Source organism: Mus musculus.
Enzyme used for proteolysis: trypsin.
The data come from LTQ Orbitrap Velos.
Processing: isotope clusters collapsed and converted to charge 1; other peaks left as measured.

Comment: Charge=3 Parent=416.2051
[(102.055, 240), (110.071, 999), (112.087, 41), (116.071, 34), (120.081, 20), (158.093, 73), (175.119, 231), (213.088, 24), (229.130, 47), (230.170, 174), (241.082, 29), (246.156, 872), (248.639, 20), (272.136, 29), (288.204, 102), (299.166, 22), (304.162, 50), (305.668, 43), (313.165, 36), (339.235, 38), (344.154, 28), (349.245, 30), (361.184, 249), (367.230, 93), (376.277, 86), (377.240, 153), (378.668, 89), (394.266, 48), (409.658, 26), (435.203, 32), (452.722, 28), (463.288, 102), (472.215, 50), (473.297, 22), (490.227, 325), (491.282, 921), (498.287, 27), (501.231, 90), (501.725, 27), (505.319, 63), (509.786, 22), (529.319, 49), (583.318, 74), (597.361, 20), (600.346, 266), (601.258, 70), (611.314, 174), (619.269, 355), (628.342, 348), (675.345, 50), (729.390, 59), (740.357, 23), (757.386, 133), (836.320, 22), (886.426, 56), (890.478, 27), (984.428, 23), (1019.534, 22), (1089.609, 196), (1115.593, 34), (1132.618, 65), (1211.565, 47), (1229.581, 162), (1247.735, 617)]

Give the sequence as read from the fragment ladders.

The precursor sits at m/z 416.2051 with charge 3+, so the neutral mass is 1245.593 Da.

y series read C-terminus first; origin at water plus a proton (19.018):
y1 175.119: +156.101 = R
y2 246.156: +71.037 = A
y3 361.184: +115.028 = a mass that would fit D
y4 490.227: +129.043 = E
y5 619.269: +129.042 = E
From the last y ion to the intact peptide (MH+): 627.33 = a stretch of undetermined residues

Beginning at a proton (1.007), read the b ions from the N-terminus:
b1 377.240: +376.233 = F with the terminal +229.16
b2 491.282: +114.042 = N
b3 628.342: +137.060 = H
b4 757.386: +129.044 = E
b5 886.426: +129.040 = E
MH+ minus water minus the last b ion: 342.16 = possibly R + W

That gives [TMT6plex]-FNHEE[115.028]AR; these steps do not settle the rest.

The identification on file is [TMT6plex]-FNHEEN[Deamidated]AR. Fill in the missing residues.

115.028 = N[Deamidated] (calculated 115.027)
Peptide mass: 1245.594 Da (calculated).

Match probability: 99%
Marked peaks:
  102.055 imm(E)
  110.071 imm(H)
  112.087 imm(R-NH3)
  120.081 imm(F)
  158.093 y1-NH3
  175.119 y1
  229.130 y2-NH3
  230.170 tag ion
  246.156 y2
  305.668 b3-H2O 2+
  344.154 y3-NH3
  349.245 a1
  361.184 y3
  377.240 b1
  378.668 y6 2+
  435.203 b5-NH3 2+
  463.288 a2
  472.215 y4-H2O
  490.227 y4
  491.282 b2
  501.231 b6 2+
  600.346 a3
  601.258 y5-H2O
  611.314 b3-NH3
  619.269 y5
  628.342 b3
  729.390 a4
  740.357 b4-NH3
  757.386 b4
  886.426 b5
  984.428 b6-NH3